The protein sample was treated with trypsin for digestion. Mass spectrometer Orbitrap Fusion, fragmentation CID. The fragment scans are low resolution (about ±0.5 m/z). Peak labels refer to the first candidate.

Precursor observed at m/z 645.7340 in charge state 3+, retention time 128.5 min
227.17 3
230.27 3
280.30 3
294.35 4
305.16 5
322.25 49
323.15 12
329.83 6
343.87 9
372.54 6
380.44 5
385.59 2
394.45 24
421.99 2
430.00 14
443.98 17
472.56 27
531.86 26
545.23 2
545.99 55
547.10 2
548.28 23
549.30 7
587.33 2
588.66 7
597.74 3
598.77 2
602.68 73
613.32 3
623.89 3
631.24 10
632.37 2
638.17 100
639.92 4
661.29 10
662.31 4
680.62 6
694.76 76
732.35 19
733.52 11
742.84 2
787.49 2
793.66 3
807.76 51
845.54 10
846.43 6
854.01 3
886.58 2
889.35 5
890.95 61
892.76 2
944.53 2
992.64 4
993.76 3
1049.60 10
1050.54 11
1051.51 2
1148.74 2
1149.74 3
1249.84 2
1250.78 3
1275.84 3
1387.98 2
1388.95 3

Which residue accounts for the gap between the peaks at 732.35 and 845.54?
Between the peaks lies a gap of 113.19, matching leucine or isoleucine (L/I), for which the residue mass is 113.08.

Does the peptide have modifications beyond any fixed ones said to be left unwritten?
Yes. To be listed: a TMT 6/10/11-plex tag on the N-terminus and a TMT 6/10/11-plex tag on K1.

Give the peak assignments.
322.25 y2 +FR; 548.28 y4 +PE; 661.29 y5 +L; 732.35 y6 +A; 845.54 y7 +L; 992.64 y8 +F; 1049.60 y9 +G; 1148.74 y10 +V; 1249.84 y11 +T; 587.33 b1 +(tmt)-K(tmt); 294.35 b1++; 343.87 b2++ +V; 787.49 b3 +T; 394.45 b3++; 886.58 b4 +V; 443.98 b4++; 472.56 b5++ +G; 545.99 b6++ +F; 602.68 b7++ +L; 638.17 b8++ +A; 1387.98 b9 +L; 694.76 b9++; 807.76 b11++ +PE; 305.16 y2-NH3; 549.30 y4 isotope; 662.31 y5 isotope; 733.52 y6 isotope; 846.43 y7 isotope

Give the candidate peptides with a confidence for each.
(tmt)-K(tmt)VTVGFLALPEFR
Conf.: secure

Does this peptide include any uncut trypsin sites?
Yes, 1: after K1.

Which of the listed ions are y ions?
y2, y4, y5, y6, y7, y8, y9, y10 and y11.

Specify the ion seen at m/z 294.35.
The signal at m/z 294.35 is annotated b1++: the first residue (K), charge 2+.

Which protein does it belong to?
ZZ-type domain-containing protein (PAPYR_6904, A0ABQ8UJT9), residues 525 to 537.